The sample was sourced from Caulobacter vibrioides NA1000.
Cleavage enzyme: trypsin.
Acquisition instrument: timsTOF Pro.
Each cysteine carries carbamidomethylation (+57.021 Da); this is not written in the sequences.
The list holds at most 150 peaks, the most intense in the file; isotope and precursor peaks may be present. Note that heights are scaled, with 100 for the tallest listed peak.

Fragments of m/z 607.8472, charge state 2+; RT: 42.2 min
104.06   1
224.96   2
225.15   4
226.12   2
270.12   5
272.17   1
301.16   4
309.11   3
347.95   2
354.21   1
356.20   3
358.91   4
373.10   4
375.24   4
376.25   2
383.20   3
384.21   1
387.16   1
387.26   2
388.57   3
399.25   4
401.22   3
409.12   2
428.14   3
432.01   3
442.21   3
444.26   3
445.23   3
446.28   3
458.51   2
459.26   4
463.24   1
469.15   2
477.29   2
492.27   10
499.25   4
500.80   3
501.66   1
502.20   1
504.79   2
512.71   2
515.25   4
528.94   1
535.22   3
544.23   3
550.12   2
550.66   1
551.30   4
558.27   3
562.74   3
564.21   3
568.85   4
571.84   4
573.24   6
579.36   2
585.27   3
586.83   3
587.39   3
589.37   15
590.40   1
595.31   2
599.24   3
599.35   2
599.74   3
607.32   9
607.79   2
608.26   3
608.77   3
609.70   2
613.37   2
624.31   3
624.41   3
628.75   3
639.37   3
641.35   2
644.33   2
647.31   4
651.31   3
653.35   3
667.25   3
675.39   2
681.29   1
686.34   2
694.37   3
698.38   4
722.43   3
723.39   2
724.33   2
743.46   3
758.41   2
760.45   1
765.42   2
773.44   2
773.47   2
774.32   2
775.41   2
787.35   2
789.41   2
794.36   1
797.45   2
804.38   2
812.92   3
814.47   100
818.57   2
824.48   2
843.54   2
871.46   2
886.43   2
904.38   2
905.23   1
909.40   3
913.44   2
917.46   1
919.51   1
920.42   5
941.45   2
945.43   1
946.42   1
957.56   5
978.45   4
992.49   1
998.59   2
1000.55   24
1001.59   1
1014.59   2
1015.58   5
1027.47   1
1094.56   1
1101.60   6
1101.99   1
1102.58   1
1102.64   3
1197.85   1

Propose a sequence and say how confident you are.
ITWPQLTTVR (prob. 98%)

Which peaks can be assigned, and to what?
226.12: internal PQ
375.24: y3
376.25: y3 iso1
383.20: b3-H2O
401.22: b3
459.26: y4-NH3
492.27: y8-NH3++
551.30: y9++
589.37: y5
797.45: y7-NH3
814.47: y7
1000.55: y8
1101.60: y9

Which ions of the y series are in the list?
y3, y5, y7, y8 and y9.